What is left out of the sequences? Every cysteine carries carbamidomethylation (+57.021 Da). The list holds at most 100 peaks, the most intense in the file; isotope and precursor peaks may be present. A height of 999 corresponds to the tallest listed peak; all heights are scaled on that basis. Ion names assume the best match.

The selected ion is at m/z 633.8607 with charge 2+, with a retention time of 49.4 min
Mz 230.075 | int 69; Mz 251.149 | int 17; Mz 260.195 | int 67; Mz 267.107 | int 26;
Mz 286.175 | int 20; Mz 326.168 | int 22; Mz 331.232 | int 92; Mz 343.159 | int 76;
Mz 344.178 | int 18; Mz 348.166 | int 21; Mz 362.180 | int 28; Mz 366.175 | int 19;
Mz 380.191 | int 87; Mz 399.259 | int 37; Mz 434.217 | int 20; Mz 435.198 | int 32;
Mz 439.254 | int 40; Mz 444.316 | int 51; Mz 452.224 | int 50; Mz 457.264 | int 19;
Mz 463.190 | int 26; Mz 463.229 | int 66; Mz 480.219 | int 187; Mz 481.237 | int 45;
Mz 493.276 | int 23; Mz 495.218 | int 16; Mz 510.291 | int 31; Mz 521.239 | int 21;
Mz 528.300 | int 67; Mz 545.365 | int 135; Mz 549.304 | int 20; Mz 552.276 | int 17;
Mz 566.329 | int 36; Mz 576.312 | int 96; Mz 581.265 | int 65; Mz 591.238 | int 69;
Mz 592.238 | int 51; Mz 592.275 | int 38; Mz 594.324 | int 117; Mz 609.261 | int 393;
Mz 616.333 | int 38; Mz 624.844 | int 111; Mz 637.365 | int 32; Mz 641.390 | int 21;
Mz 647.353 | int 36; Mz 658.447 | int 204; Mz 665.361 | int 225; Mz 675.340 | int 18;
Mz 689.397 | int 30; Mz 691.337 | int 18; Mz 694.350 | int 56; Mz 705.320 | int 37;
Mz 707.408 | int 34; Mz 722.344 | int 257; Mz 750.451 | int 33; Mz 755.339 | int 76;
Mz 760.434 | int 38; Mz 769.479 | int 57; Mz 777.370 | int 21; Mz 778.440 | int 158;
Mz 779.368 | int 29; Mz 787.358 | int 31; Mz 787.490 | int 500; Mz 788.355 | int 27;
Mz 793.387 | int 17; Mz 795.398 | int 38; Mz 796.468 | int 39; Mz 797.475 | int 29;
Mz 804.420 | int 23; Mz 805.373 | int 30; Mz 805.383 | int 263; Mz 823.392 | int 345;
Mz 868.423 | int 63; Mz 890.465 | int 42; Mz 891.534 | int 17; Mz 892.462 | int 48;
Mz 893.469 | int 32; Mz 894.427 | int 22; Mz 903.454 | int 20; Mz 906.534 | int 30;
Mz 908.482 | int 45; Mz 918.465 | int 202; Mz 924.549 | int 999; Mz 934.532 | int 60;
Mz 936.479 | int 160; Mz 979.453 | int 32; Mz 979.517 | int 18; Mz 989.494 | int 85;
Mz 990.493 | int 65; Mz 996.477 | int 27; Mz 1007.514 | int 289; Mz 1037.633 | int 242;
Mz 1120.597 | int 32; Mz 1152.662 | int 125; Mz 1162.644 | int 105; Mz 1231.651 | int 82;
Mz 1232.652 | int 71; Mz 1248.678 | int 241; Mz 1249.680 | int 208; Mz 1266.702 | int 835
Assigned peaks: 230.075 -> b2; 251.149 -> int IH; 260.195 -> y2; 267.107 -> int HE; 286.175 -> int TLA; 326.168 -> int EIT-H2O; 331.232 -> y3; 343.159 -> b3; 344.178 -> int EIT; 362.180 -> int IHE-H2O; 366.175 -> int DIH; 380.191 -> int IHE; 399.259 -> int ITLA; 444.316 -> y4; 452.224 -> a4; 457.264 -> int EITL; 463.190 -> b4-NH3; 480.219 -> b4; 481.237 -> int HEIT; 493.276 -> int IHEI; 495.218 -> int DIHE; 545.365 -> y5; 581.265 -> a5; 609.261 -> b5; 624.844 -> p-H2O²⁺; 658.447 -> y6; 694.350 -> a6; 705.320 -> b6-NH3; 722.344 -> b6; 769.479 -> y7-H2O; 787.490 -> y7; 795.398 -> a7; 805.383 -> b7-H2O; 823.392 -> b7; 906.534 -> y8-H2O; 908.482 -> a8; 918.465 -> b8-H2O; 924.549 -> y8; 936.479 -> b8; 979.517 -> a9; 989.494 -> b9-H2O; 1007.514 -> b9; 1037.633 -> y9; 1120.597 -> b10; 1152.662 -> y10; 1266.702 -> p
Rank 1: NDIHEITLALK (prob. 0.99)
Chemical formula: C56H95N15O18 | Share of listed intensity explained: 69% | Bond coverage: 10 of 10 | Measured neutral mass: 1265.707 Da | Residues whose order the peaks leave open: none
Another precursor seems to contribute: SALQLYADQMK (2+, m/z 634.32): 521.239 -> y4; 592.275 -> y5; 755.339 -> y6; 868.423 -> y7; 990.493 -> b9; 996.477 -> y8

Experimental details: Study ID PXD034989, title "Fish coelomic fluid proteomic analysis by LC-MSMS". Proteolysis: trypsin. Mass spectrometer: timsTOF Pro.